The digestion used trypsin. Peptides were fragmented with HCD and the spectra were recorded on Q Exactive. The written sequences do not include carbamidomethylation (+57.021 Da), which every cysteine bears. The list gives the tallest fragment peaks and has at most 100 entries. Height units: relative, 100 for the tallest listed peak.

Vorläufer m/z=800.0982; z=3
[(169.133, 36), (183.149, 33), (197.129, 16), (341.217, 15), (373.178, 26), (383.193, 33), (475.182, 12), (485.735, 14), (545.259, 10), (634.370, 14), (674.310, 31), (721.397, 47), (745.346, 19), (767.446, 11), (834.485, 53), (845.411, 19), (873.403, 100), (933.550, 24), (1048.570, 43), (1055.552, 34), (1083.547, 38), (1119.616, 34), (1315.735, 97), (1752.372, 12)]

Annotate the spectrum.
169.133 [PV-28 internal]; 197.129 [PV internal]; 373.178 [b7(2+)]; 383.193 [PVAD internal]; 485.735 [b9(2+)]; 545.259 [b5]; 634.370 [y5]; 674.310 [b6]; 721.397 [y6]; 745.346 [b7]; 834.485 [y7]; 845.411 [a8]; 873.403 [b8]; 933.550 [y8]; 1048.570 [y9]; 1055.552 [a10]; 1083.547 [b10]; 1119.616 [y10]; 1315.735 [y12]

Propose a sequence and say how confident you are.
SRTEAEAQPLPVADVLSFLQAR, confident, 99%

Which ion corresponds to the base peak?
m/z 873.403 is assigned as b8, that is, the first 8 residues (SRTEAEAQ), charge 1+.

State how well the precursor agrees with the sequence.
From the calculated m/z, 800.0957, an error of +3.1 ppm follows.